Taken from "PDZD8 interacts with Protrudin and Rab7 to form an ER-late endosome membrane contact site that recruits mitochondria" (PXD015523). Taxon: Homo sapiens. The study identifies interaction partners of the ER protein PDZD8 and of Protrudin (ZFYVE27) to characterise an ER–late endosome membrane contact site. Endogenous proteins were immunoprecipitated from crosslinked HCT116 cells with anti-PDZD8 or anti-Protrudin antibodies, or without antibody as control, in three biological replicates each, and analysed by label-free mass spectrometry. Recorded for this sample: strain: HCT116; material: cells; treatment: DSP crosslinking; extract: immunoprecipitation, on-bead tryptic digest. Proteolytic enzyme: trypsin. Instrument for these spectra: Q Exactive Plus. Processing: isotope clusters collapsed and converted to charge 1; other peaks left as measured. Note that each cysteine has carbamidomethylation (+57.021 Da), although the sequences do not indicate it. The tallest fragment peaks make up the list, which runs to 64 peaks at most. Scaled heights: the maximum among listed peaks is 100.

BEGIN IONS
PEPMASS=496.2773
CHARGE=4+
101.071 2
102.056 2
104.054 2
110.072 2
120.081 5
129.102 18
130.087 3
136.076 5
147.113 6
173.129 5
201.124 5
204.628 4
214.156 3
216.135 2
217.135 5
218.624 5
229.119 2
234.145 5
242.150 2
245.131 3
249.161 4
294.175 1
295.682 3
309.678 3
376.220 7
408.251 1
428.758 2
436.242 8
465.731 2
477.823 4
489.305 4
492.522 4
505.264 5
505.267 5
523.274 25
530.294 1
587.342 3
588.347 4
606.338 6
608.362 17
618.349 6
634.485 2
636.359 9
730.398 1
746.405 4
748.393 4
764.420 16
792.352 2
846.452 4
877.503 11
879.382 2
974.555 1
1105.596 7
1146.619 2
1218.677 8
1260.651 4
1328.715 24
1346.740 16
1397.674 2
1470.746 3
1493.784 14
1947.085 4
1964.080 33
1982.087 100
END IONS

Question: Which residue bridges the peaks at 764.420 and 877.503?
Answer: The residue mass of leucine or isoleucine (L/I) is 113.084, which matches the gap of 113.083.

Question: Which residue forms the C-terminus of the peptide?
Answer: That is lysine (K).

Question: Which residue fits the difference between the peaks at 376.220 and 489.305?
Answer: The residue matching the gap of 113.085 is leucine or isoleucine (L/I), residue mass 113.084.

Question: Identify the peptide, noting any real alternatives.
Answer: ARAHSIQIMKVEEIAASK
Confidence: 99%
Not ruled out: -

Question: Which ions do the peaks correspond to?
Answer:
- 101.071: immonium Q
- 102.056: immonium E
- 104.054: immonium M
- 110.072: immonium H
- 129.102: y1-H2O
- 130.087: y1-NH3
- 147.113: y1
- 173.129: internal SI-CO
- 201.124: internal SI
- 214.156: internal IQ-CO
- 216.135: y2-H2O
- 217.135: internal IM-CO
- 218.624: b4(2+)
- 229.119: internal VE
- 234.145: y2
- 242.150: internal IQ
- 245.131: internal IM
- 309.678: y6(2+)
- 376.220: y4
- 436.242: b4
- 489.305: y5
- 505.264: b5-H2O
- 523.274: b5
- 608.362: a6
- 618.349: y6
- 636.359: b6
- 746.405: b7-H2O
- 764.420: b7
- 846.452: y8
- 877.503: b8
- 974.555: y9
- 1105.596: y10
- 1218.677: y11
- 1328.715: y12-H2O
- 1346.740: y12
- 1493.784: b13
- 1982.087: parent

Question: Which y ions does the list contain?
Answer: y1, y2, y4, y5, y6, y8, y9, y10, y11 and y12.